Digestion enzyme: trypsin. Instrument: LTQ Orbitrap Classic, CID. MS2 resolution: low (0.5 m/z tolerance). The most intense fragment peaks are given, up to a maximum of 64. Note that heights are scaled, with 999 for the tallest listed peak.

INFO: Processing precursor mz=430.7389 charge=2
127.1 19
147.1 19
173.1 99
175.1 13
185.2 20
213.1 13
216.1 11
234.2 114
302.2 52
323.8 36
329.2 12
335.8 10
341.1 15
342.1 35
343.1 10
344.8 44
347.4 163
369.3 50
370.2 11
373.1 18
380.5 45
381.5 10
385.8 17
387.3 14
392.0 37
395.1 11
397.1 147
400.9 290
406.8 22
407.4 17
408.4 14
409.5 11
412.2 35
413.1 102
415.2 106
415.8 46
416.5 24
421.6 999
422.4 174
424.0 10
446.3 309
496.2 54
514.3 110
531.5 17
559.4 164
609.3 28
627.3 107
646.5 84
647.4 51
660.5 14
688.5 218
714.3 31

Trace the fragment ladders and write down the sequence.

The 2+ precursor at m/z 430.7389 corresponds to a neutral mass of 859.463 Da.

With water plus a proton (19.018) as the starting point, the y ladder from the C-terminus reads:
y2 234.2: +215.2 = a gap consistent with K/Q + S, or N + T
y3 347.4: +113.2 = L/I
y4 446.3: +98.9 = V
y5 559.4: +113.1 = L/I
y6 688.5: +129.1 = E
Beyond the last y ion, up to the whole peptide (MH+): 172.0 = a gap consistent with A + T, or D + G

In the b series, reading runs from the N-terminus and begins at a proton (1.007):
b2 173.1: +172.1 = a gap consistent with A + T, or D + G
b3 302.2: +129.1 = E
b4 415.2: +113.0 = L/I
b5 514.3: +99.1 = V
b6 627.3: +113.0 = L/I
b7 714.3: +87.0 = S
Difference between MH+ less water and the last b ion: 128.2 = K/Q

That gives <172.1>ELVLS(K/Q); these steps do not settle the rest. Mass does not tell L from I, so L stands for either.

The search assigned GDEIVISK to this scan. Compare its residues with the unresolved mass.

172.1 = GD (calculated 172.048)
Peptide mass: 859.465 Da (calculated).

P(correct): 0.99
Peak labels:
b2	173.1
y2	234.2
b3	302.2
y6^2	344.8
y3	347.4
b4	415.2
prec-H2O^2	421.6
y4	446.3
b5-H2O	496.2
b5	514.3
y5	559.4
b6-H2O	609.3
b6	627.3
y6	688.5
b7	714.3